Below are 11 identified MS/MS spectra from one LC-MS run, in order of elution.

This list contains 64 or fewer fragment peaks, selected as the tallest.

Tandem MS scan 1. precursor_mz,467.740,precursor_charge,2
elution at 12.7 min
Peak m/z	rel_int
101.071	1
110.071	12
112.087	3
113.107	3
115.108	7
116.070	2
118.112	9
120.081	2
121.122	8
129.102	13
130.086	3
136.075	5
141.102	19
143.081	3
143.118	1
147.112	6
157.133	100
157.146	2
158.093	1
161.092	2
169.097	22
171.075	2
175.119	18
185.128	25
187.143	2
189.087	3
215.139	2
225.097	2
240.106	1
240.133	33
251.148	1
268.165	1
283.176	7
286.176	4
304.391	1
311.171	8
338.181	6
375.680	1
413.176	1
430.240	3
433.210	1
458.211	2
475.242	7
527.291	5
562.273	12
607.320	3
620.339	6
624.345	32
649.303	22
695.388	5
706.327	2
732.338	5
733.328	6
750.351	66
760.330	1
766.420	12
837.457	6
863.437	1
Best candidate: AITSSHYR [0.99]
Matched intensity: 58%
Labelled peaks:
| m/z | ion |
|---|---|
| 110.071 | immonium H |
| 112.087 | immonium R-NH3 |
| 136.075 | immonium Y |
| 157.133 | a2 |
| 158.093 | y1-NH3 |
| 161.092 | int TS-CO |
| 171.075 | int TS-H2O |
| 175.119 | y1 |
| 185.128 | b2 |
| 187.143 | int IT-CO |
| 189.087 | int TS |
| 215.139 | int IT |
| 225.097 | int SH |
| 268.165 | b3-H2O |
| 286.176 | b3 |
| 338.181 | y2 |
| 375.680 | y6²⁺ |
| 413.176 | int TSSH |
| 458.211 | y3-NH3 |
| 475.242 | y3 |
| 562.273 | y4 |
| 649.303 | y5 |
| 732.338 | y6-H2O |
| 733.328 | y6-NH3 |
| 750.351 | y6 |
| 863.437 | y7 |

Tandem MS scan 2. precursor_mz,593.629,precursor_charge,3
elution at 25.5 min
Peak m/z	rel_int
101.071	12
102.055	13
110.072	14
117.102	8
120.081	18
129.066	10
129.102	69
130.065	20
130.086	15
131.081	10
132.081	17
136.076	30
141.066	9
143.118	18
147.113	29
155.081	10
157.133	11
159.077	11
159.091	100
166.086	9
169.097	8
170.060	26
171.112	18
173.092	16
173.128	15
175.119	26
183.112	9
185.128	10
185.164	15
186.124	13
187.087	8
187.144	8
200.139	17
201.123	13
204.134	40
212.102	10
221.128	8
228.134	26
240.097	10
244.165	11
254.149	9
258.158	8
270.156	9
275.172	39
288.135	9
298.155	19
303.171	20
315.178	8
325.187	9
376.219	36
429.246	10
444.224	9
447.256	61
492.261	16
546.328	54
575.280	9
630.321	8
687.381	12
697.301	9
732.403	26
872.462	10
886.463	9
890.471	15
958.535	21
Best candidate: WKESEGTAGTWVATAGK [0.99]
Matched intensity: 58%
Labelled peaks:
| m/z | ion |
|---|---|
| 101.071 | int AG-CO |
| 102.055 | immonium E |
| 129.066 | int AG |
| 129.102 | y1-H2O |
| 130.086 | y1-NH3 |
| 131.081 | int GT-CO |
| 141.066 | int GT-H2O |
| 143.118 | int VA-CO |
| 147.113 | y1 |
| 155.081 | int TA-H2O |
| 159.077 | int GT |
| 159.091 | immonium W |
| 171.112 | int VA |
| 173.092 | int TA |
| 186.124 | y2-H2O |
| 204.134 | y2 |
| 275.172 | y3 |
| 288.135 | int TW |
| 298.155 | b2-NH3 |
| 315.178 | b2 |
| 376.219 | y4 |
| 429.246 | y5-H2O |
| 444.224 | b3 |
| 447.256 | y5 |
| 546.328 | y6 |
| 732.403 | y7 |
| 872.462 | y9-H2O |
| 890.471 | y9 |

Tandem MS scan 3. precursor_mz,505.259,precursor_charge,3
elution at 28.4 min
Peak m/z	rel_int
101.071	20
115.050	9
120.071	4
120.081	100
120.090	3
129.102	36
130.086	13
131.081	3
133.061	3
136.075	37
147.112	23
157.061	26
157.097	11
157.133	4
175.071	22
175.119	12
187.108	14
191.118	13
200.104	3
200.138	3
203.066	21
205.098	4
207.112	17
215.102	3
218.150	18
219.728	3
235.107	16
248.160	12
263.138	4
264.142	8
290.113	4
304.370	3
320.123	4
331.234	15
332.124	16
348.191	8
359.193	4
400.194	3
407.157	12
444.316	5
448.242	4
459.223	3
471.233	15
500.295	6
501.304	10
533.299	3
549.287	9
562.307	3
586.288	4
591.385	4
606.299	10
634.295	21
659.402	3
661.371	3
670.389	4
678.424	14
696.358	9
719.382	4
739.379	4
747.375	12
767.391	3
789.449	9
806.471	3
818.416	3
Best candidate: RNEAYLAFTAETK [0.99]
Matched intensity: 46%
Labelled peaks:
| m/z | ion |
|---|---|
| 120.081 | immonium F |
| 129.102 | y1-H2O |
| 130.086 | y1-NH3 |
| 136.075 | immonium Y |
| 147.112 | y1 |
| 248.160 | y2 |
| 348.191 | int AYL |
| 359.193 | y3-H2O |
| 400.194 | b3 |
| 448.242 | y4 |
| 471.233 | b4 |
| 549.287 | y5 |
| 606.299 | a5 |
| 634.295 | b5 |
| 696.358 | y6 |
| 719.382 | a6 |
| 747.375 | b6 |
| 767.391 | y7 |
| 818.416 | b7 |

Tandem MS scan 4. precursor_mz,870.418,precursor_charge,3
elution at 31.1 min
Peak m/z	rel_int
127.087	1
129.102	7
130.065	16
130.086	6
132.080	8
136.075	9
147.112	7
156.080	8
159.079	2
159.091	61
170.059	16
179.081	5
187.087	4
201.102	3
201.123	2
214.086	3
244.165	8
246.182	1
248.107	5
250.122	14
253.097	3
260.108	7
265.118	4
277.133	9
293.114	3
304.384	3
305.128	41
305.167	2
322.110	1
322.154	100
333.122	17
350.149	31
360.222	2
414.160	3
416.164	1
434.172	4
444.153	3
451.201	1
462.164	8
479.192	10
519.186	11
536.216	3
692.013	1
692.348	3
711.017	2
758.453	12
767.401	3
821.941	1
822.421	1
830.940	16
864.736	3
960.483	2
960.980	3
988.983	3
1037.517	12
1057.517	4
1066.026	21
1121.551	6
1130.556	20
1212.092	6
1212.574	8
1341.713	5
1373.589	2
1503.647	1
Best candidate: WYEGPGGSDYRPGNTVDRLENVK [0.99]
Matched intensity: 62%
Labelled peaks:
| m/z | ion |
|---|---|
| 129.102 | y1-H2O |
| 130.086 | y1-NH3 |
| 136.075 | immonium Y |
| 147.112 | y1 |
| 159.091 | immonium W |
| 201.123 | int TV |
| 246.182 | y2 |
| 265.118 | int YE-CO |
| 293.114 | int YE |
| 322.154 | a2 |
| 350.149 | b2 |
| 360.222 | y3 |
| 414.160 | int PGGSD |
| 451.201 | a3 |
| 479.192 | b3 |
| 536.216 | b4 |
| 711.017 | y20³⁺ |
| 758.453 | y6 |
| 821.941 | y14-H2O²⁺ |
| 822.421 | y14-NH3²⁺ |
| 830.940 | y14²⁺ |
| 864.736 | parent-NH3³⁺ |
| 960.483 | y17²⁺ |
| 960.980 | y17²⁺ 13C |
| 988.983 | y18²⁺ |
| 1037.517 | y19²⁺ |
| 1057.517 | y20-NH3²⁺ |
| 1066.026 | y20²⁺ |
| 1121.551 | y21-H2O²⁺ |
| 1130.556 | y21²⁺ |
| 1212.092 | y22²⁺ |
| 1341.713 | y12 |

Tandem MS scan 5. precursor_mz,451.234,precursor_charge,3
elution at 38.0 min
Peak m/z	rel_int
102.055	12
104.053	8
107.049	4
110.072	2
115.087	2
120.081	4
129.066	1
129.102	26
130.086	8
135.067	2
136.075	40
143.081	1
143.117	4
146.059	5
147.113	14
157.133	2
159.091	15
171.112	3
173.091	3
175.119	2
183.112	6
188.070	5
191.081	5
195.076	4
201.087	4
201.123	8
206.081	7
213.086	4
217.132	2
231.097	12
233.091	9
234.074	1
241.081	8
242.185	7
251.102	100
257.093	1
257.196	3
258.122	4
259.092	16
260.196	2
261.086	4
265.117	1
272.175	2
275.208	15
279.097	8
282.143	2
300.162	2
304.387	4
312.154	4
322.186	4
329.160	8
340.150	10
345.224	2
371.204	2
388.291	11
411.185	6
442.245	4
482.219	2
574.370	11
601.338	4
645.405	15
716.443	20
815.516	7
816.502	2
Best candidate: DYEEVAAWLKK [0.99]
Matched intensity: 74%
Labelled peaks:
| m/z | ion |
|---|---|
| 102.055 | immonium E |
| 115.087 | int AA-CO |
| 129.102 | y1-H2O |
| 130.086 | y1-NH3 |
| 136.075 | immonium Y |
| 143.081 | int AA |
| 143.117 | int VA-CO |
| 147.113 | y1 |
| 159.091 | immonium W |
| 171.112 | int VA |
| 231.097 | int EE-CO |
| 241.081 | int EE-H2O |
| 242.185 | int LK |
| 251.102 | a2 |
| 257.196 | y2-H2O |
| 258.122 | int AW |
| 259.092 | int EE |
| 261.086 | b2-H2O |
| 275.208 | y2 |
| 279.097 | b2 |
| 329.160 | int AAW |
| 371.204 | int AWL |
| 388.291 | y3 |
| 442.245 | int AAWL |
| 574.370 | y4 |
| 645.405 | y5 |
| 716.443 | y6 |
| 815.516 | y7 |

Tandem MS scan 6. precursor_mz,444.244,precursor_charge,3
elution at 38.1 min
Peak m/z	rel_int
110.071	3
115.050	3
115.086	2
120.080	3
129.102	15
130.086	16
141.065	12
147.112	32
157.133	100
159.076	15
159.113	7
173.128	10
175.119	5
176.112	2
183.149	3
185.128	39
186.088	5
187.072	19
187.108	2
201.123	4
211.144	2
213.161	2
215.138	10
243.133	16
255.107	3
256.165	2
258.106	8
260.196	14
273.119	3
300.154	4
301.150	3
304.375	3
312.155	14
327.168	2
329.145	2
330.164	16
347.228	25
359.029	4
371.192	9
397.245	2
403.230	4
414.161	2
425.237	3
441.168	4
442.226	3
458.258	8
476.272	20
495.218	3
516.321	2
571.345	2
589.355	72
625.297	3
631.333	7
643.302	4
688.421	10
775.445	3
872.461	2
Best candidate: ALADANSVLESIK [0.99]
Matched intensity: 87%
Labelled peaks:
| m/z | ion |
|---|---|
| 129.102 | y1-H2O |
| 130.086 | y1-NH3 |
| 147.112 | y1 |
| 157.133 | a2 |
| 159.076 | int AD-CO |
| 159.113 | int SV-CO |
| 173.128 | int SI-CO |
| 185.128 | b2 |
| 186.088 | int AN |
| 187.072 | int AD |
| 187.108 | int SV |
| 201.123 | int SI |
| 213.161 | int VL |
| 215.138 | int LE-CO |
| 243.133 | int LE |
| 255.107 | int ANS-H2O |
| 256.165 | b3 |
| 258.106 | int ADA |
| 260.196 | y2 |
| 273.119 | int ANS |
| 300.154 | int LAD |
| 301.150 | int NSV |
| 312.155 | int LES-H2O |
| 330.164 | int LES |
| 347.228 | y3 |
| 371.192 | b4 |
| 442.226 | b5 |
| 458.258 | y4-H2O |
| 476.272 | y4 |
| 571.345 | y5-H2O |
| 589.355 | y5 |
| 625.297 | b7-H2O |
| 643.302 | b7 |
| 688.421 | y6 |

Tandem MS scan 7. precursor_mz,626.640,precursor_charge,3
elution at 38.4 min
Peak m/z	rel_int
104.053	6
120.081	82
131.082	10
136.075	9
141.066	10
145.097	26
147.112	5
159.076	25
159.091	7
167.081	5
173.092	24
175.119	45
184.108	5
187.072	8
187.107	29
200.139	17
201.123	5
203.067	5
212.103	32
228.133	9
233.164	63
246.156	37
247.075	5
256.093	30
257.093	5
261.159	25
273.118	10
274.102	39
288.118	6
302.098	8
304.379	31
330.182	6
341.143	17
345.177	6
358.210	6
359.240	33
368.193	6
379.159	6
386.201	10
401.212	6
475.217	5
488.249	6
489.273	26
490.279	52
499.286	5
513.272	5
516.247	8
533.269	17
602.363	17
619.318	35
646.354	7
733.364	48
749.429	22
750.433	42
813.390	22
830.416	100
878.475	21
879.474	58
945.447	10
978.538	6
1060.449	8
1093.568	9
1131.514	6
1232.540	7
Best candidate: LFSANITADDPNEMIAR [0.99]
Matched intensity: 66%
Labelled peaks:
| m/z | ion |
|---|---|
| 104.053 | immonium M |
| 120.081 | immonium F |
| 131.082 | int SA-CO |
| 141.066 | int SA-H2O |
| 145.097 | int TA-CO |
| 159.076 | int SA |
| 173.092 | int TA |
| 175.119 | y1 |
| 184.108 | int PN-CO |
| 187.072 | int AD |
| 200.139 | int NI-CO |
| 212.103 | int PN |
| 228.133 | int NI |
| 233.164 | a2 |
| 246.156 | y2 |
| 261.159 | b2 |
| 273.118 | int SAN |
| 288.118 | int TAD |
| 302.098 | int ADD |
| 330.182 | b3-H2O |
| 341.143 | int PNE |
| 359.240 | y3 |
| 386.201 | int SANI |
| 401.212 | b4-H2O |
| 490.279 | y4 |
| 516.247 | b5-NH3 |
| 533.269 | b5 |
| 619.318 | y5 |
| 646.354 | b6 |
| 733.364 | y6 |
| 813.390 | y7-NH3 |
| 830.416 | y7 |
| 945.447 | y8 |
| 1131.514 | y10 |
| 1232.540 | y11 |

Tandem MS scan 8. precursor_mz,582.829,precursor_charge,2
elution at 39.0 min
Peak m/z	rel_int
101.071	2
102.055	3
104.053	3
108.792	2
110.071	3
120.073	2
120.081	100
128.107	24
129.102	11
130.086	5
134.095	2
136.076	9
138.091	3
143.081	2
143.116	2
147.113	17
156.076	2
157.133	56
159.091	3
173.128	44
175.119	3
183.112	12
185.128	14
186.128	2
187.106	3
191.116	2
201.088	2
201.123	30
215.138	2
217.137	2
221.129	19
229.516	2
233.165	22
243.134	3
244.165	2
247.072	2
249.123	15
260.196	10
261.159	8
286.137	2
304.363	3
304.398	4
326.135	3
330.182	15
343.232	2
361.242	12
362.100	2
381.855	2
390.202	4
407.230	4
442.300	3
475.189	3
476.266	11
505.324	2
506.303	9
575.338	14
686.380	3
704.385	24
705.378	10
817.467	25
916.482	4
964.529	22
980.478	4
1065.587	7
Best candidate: VTFLEVDTLK [0.99]
Matched intensity: 68%
Labelled peaks:
| m/z | ion |
|---|---|
| 102.055 | immonium E |
| 120.081 | immonium F |
| 129.102 | y1-H2O |
| 130.086 | y1-NH3 |
| 147.113 | y1 |
| 173.128 | a2 |
| 183.112 | b2-H2O |
| 201.123 | b2 |
| 215.138 | int TL |
| 221.129 | int TF-CO |
| 233.165 | int FL-CO |
| 243.134 | int LE |
| 249.123 | int TF |
| 260.196 | y2 |
| 261.159 | int FL |
| 330.182 | b3-H2O |
| 343.232 | y3-H2O |
| 361.242 | y3 |
| 390.202 | int FLE |
| 476.266 | y4 |
| 575.338 | y5 |
| 686.380 | y6-H2O |
| 704.385 | y6 |
| 817.467 | y7 |
| 964.529 | y8 |
| 1065.587 | y9 |

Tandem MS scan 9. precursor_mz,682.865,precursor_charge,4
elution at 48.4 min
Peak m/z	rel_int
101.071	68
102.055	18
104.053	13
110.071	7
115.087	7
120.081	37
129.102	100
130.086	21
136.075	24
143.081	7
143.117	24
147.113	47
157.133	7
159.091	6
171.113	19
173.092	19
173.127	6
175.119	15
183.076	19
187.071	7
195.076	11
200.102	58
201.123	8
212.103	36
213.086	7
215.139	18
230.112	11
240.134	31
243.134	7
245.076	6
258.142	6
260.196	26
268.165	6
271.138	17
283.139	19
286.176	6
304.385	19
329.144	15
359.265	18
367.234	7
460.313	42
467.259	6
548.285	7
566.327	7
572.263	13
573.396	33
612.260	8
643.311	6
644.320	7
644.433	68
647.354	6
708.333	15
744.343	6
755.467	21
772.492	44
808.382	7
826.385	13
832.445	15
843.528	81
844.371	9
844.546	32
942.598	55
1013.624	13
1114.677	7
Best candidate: EKNEETIKDAQEAQTAVAQALTVLK [0.99]
Matched intensity: 75%
Labelled peaks:
| m/z | ion |
|---|---|
| 101.071 | immonium Q |
| 102.055 | a1 |
| 129.102 | y1-H2O |
| 130.086 | y1-NH3 |
| 143.117 | int AV-CO |
| 147.113 | y1 |
| 171.113 | int AV |
| 173.092 | int TA |
| 173.127 | int TV-CO |
| 187.071 | int DA |
| 200.102 | int AQ |
| 201.123 | int TV |
| 212.103 | int QT-H2O |
| 215.139 | int TI |
| 230.112 | int QT |
| 240.134 | b2-H2O |
| 258.142 | b2 |
| 260.196 | y2 |
| 268.165 | int ALT-H2O |
| 271.138 | int AQA |
| 286.176 | int ALT |
| 329.144 | int AQE |
| 359.265 | y3 |
| 460.313 | y4 |
| 573.396 | y5 |
| 612.260 | b5-H2O |
| 644.433 | y6 |
| 708.333 | b12²⁺ |
| 755.467 | y7-NH3 |
| 772.492 | y7 |
| 826.385 | b7-H2O |
| 843.528 | y8 |
| 942.598 | y9 |
| 1013.624 | y10 |
| 1114.677 | y11 |

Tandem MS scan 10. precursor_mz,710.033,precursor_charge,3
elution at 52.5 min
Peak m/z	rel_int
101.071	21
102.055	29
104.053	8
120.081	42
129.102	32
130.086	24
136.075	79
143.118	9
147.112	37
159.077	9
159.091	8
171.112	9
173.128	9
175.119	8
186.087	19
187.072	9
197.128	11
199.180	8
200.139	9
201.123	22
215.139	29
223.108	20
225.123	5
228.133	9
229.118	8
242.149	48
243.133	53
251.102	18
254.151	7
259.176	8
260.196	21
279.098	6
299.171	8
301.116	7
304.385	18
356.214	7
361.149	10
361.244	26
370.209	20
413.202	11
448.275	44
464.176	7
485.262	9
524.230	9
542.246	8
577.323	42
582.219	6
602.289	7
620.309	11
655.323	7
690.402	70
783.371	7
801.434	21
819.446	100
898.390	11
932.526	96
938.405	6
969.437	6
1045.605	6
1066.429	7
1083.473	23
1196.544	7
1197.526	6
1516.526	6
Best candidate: AGIQSYYDANILELESTIK [0.99]
Matched intensity: 82%
Labelled peaks:
| m/z | ion |
|---|---|
| 101.071 | a2 |
| 102.055 | immonium E |
| 129.102 | y1-H2O |
| 130.086 | y1-NH3 |
| 136.075 | immonium Y |
| 143.118 | int GI-CO |
| 147.112 | y1 |
| 159.077 | int DA-CO |
| 171.112 | int GI |
| 186.087 | int AN |
| 187.072 | int DA |
| 197.128 | int TI-H2O |
| 200.139 | int NI-CO |
| 215.139 | int TI |
| 223.108 | int SY-CO |
| 225.123 | int LE-H2O |
| 228.133 | int NI |
| 242.149 | b3 |
| 243.133 | int LE |
| 251.102 | int SY |
| 260.196 | y2 |
| 279.098 | int YD |
| 299.171 | int GIQ |
| 301.116 | int DAN |
| 361.244 | y3 |
| 370.209 | b4 |
| 448.275 | y4 |
| 464.176 | int YDAN |
| 485.262 | int LELE |
| 577.323 | y5 |
| 602.289 | b6-H2O |
| 620.309 | b6 |
| 690.402 | y6 |
| 783.371 | b7 |
| 801.434 | y7-H2O |
| 819.446 | y7 |
| 898.390 | b8 |
| 932.526 | y8 |
| 969.437 | b9 |
| 1045.605 | y9 |
| 1083.473 | b10 |
| 1196.544 | b11 |

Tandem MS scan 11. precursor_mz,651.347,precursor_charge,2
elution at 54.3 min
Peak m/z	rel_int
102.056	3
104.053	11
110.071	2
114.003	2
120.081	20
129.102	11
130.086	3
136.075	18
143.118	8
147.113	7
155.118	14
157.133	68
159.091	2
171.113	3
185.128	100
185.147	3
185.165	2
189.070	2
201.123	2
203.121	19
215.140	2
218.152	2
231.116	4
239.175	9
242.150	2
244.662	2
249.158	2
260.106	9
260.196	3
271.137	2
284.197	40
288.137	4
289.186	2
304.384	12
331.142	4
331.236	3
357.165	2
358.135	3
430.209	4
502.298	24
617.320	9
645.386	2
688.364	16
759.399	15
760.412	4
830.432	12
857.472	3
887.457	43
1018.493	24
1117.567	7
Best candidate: AIVMGAAADGNALK [0.99]
Matched intensity: 78%
Labelled peaks:
| m/z | ion |
|---|---|
| 104.053 | immonium M |
| 129.102 | y1-H2O |
| 130.086 | y1-NH3 |
| 147.113 | y1 |
| 157.133 | a2 |
| 185.128 | b2 |
| 189.070 | int MG |
| 203.121 | int VM-CO |
| 231.116 | int VM |
| 260.106 | int MGA |
| 260.196 | y2 |
| 271.137 | int GAAA |
| 284.197 | b3 |
| 288.137 | int VMG |
| 331.142 | int MGAA |
| 331.236 | y3 |
| 358.135 | int ADGN |
| 502.298 | y5 |
| 617.320 | y6 |
| 688.364 | y7 |
| 759.399 | y8 |
| 830.432 | y9 |
| 887.457 | y10 |
| 1018.493 | y11 |
| 1117.567 | y12 |

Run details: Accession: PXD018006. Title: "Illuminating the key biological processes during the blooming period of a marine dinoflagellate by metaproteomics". The sample is from Prorocentrum donghaiense. Metaproteomic comparison of field-collected cells of the bloom-forming marine dinoflagellate Prorocentrum donghaiense at non-bloom, mid-bloom and late-bloom stages, asking how high biomass growth is sustained under low CO2 and inorganic nutrients. The deposited runs appear to be high-pH fractions of peptide samples. Trypsin digestion, Strata-X C18 desalting, high-pH reversed-phase fractionation into 10 fractions, each analysed twice by nano-LC-MS/MS on a Q Exactive HF, data-dependent top-30 acquisition, label-free. Peptides were generated by digestion with trypsin. Fragmentation was carried out by HCD, with Q Exactive HF as the instrument.